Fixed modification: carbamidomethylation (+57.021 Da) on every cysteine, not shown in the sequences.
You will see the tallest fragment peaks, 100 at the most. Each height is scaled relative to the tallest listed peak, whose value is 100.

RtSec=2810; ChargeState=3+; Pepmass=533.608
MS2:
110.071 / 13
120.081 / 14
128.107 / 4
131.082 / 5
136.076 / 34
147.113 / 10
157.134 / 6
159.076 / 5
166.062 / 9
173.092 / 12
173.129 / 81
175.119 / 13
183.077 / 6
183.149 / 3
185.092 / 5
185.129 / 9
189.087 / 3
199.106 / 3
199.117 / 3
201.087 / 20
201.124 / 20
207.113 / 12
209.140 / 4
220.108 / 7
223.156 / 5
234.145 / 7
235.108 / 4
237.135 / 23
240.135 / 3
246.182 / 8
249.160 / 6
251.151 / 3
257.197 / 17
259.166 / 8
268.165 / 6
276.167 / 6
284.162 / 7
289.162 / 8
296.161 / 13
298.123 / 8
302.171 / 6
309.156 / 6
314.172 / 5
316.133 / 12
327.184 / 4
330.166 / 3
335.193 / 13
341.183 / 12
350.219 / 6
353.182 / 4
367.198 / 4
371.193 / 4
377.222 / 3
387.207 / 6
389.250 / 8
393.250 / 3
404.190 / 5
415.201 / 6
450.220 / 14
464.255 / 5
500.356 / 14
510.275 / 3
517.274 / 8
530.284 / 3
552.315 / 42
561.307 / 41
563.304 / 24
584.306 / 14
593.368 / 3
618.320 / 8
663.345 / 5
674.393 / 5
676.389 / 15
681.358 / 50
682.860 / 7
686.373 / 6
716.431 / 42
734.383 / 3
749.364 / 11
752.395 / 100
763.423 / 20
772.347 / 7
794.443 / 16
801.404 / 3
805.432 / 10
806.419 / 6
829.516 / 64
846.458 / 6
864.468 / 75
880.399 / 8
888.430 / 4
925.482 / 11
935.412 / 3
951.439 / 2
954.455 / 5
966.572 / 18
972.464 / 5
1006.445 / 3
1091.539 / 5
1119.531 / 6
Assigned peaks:
m/z 136.076: imm(Y)
m/z 120.081: imm(F)
m/z 207.113: a2
m/z 147.113: y1
m/z 246.182: y2
m/z 682.860: y11²⁺
m/z 1119.531: b9
m/z 1091.539: a9
m/z 235.108: b2
m/z 593.368: y5
m/z 1006.445: b8
m/z 393.250: y3
First choice: AYLREEEDLSFVK
Confidence: 0.90
Molecular formula: C72H111N17O24; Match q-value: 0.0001; Precursor neutral mass: 1597.802 Da; Order not fixed by the main ion series: A1-Y2, L3-D8
Likely interfering peptide: SAEKPAPIMIPSMVK (3+, m/z 533.63): b2 159.076, y3 377.222, y4 464.255, y5 561.307, b6 584.306, y6 674.393, b7 681.358, b8 794.443, y7 805.432, b9 925.482

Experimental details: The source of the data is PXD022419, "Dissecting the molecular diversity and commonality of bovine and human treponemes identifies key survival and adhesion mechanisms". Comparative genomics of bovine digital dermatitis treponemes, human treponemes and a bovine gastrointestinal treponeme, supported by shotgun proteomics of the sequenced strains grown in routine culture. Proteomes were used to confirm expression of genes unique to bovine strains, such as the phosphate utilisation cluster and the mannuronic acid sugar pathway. Conditions of this sample: organism: Treponema phagedenis; material: cell pellet. The proteins were cleaved with trypsin. Instrument of acquisition: Q Exactive.